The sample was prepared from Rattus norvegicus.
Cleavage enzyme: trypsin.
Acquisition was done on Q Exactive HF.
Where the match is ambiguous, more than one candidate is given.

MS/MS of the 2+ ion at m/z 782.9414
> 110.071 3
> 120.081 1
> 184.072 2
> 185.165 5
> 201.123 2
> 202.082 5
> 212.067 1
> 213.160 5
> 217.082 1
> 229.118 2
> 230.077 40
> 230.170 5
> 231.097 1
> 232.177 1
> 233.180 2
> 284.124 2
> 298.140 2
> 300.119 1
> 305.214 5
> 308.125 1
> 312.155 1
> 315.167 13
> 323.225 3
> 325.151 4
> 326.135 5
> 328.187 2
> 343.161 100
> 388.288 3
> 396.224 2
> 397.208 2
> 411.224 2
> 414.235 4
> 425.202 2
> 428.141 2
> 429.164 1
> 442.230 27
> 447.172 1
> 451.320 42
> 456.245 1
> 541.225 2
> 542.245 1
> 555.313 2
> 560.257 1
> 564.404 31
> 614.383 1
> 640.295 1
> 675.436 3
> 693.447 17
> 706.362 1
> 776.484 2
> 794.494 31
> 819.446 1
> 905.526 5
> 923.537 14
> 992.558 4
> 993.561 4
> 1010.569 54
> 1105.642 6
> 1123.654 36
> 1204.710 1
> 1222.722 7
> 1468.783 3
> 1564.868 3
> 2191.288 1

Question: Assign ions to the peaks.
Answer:
451.320	y1 +K(tmtpro)
564.404	y2 +L
693.447	y3 +E
794.494	y4 +T
923.537	y5 +E
1010.569	y6 +S
1123.654	y7 +I
1222.722	y8 +V
230.077	b2 +ND
343.161	b3 +L
442.230	b4 +V
555.313	b5 +I
675.436	y3-H2O
776.484	y4-H2O
905.526	y5-H2O
992.558	y6-H2O
1105.642	y7-H2O
1204.710	y8-H2O
212.067	b2-H2O
325.151	b3-H2O
326.135	b3-NH3
425.202	b4-NH3
202.082	a2
315.167	a3
414.235	a4
1564.868	precursor
185.165	internal-LV-CO
201.123	internal-IS
213.160	internal-LV
217.082	internal-SE
229.118	internal-DL
231.097	internal-ET
328.187	internal-DLV
447.172	internal-SETE
305.214	tag ion
993.561	y6-H2O M+1

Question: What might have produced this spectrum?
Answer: NDLVISETELK(tmtpro) - 99%

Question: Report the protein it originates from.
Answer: Adenylyl cyclase-associated protein 2 (Cap2, P52481), residues 341 to 351.

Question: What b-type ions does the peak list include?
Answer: b2, b3, b4 and b5.

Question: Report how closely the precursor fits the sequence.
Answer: The m/z calculates to 782.9413, so the error is +0.1 ppm.

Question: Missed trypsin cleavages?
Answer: Count: 0.